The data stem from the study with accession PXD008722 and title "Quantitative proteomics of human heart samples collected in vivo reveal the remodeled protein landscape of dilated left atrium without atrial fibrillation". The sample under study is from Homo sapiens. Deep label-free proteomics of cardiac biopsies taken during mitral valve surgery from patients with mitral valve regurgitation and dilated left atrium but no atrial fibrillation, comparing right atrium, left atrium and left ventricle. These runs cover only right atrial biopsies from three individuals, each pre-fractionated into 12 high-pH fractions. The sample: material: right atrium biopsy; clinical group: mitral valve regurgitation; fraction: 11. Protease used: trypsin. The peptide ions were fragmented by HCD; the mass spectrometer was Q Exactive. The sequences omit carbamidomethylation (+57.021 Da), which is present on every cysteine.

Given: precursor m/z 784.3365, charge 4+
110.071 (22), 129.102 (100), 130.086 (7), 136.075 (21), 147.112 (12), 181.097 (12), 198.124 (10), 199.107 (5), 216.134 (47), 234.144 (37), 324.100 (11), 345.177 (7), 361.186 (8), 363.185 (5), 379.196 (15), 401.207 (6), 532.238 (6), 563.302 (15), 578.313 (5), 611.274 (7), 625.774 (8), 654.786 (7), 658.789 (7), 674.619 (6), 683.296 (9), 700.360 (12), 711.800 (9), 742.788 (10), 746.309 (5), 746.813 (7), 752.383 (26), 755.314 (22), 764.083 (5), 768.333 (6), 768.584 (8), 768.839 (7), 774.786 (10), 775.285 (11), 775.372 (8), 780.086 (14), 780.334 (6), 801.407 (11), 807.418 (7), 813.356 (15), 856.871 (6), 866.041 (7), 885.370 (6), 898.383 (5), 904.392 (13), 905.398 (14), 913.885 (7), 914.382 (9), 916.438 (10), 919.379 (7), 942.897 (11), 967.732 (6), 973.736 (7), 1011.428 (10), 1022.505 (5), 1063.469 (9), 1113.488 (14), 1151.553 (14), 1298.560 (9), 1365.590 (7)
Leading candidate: SKYCTETSGVHGDSPYGSGTM[+15.9949]DTHSLESK
Confidence: 0.99
Chemical formula: C128H196N36O52S2
Precursor error: -2.3 ppm
Share of listed intensity explained: 82%
Cleavages seen: 19 of 28
Protein: Supervillin (SVIL, O95425)
Position in protein: 73-101
Stretches of unproven order: S1-K2, T5-V10, P15-Y16, G19-T20, S25-L26
Peak assignments:
y1	147.112
y2	234.144
y3	363.185
y5	563.302
y6	700.360
y7	801.407
y7^2	401.207
y8	916.438
y9	1063.469
y9^2	532.238
y11^2	611.274
y12^2	654.786
y13	1365.590
y13^2	683.296
y15^2	813.356
y16^2	856.871
y17^2	914.382
y18^2	942.897
y19^2	1011.428
y19^3	674.619
y25^2	1298.560
y25^3	866.041
y26^3	919.379
y27^3	973.736
b2	216.134
b3	379.196
b10	1113.488
b11^2	625.774
b13^2	711.800
b14^2	755.314
b16^2	885.370
b17^2	913.885
b27^3	967.732
y1-H2O	129.102
y1-NH3	130.086
y3-H2O	345.177
b2-H2O	198.124
b2-NH3	199.107
b3-H2O	361.186
b3-H2O^2	181.097
b14-H2O^2	746.309
parent-CH4SO^4	768.333
parent-NH3^4	780.086
internal YC	324.100
Imm-H	110.071
Imm-Y	136.075
b14-H2O^2 iso1	746.813
parent-CH4SO^4 iso1	768.584
parent-CH4SO^4 iso2	768.839
parent-NH3^4 iso1	780.334